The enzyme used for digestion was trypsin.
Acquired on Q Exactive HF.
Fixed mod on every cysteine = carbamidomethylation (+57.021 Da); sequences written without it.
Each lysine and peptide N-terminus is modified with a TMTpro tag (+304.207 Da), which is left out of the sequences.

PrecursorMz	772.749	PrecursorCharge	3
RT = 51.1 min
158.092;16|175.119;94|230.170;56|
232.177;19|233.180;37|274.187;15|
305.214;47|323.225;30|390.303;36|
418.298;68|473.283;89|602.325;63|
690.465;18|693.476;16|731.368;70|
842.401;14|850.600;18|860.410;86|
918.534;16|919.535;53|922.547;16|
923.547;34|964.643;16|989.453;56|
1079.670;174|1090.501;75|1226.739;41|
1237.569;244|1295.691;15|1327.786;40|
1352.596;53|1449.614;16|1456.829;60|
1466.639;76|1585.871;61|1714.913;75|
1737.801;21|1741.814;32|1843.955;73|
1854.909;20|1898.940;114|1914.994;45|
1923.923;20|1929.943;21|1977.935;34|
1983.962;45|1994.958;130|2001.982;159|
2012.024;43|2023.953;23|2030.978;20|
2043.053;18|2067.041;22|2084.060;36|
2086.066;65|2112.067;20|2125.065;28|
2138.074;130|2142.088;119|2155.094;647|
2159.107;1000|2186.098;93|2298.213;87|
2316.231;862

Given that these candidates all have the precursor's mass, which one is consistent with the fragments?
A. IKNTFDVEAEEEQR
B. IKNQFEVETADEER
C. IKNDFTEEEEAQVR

Choice C, IKNDFTEEEEAQVR.

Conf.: 99%
Fragment matches: 175.119 y1+; 274.187 y2+; 473.283 y4+; 602.325 y5+; 731.368 y6+; 860.410 y7+; 989.453 y8+; 1090.501 y9+; 1237.569 y10+; 1352.596 y11+; 1466.639 y12+; 1898.940 y13+; 418.298 b1+; 850.600 b2+; 964.643 b3+; 1079.670 b4+; 1226.739 b5+; 1327.786 b6+; 1456.829 b7+; 1585.871 b8+; 1714.913 b9+; 1843.955 b10+; 1914.994 b11+; 2043.053 b12+; 158.092 y1-NH3+; 842.401 y7-H2O+; 1449.614 y12-NH3+; 390.303 a1+; 2316.231 parent+; 305.214 whole tag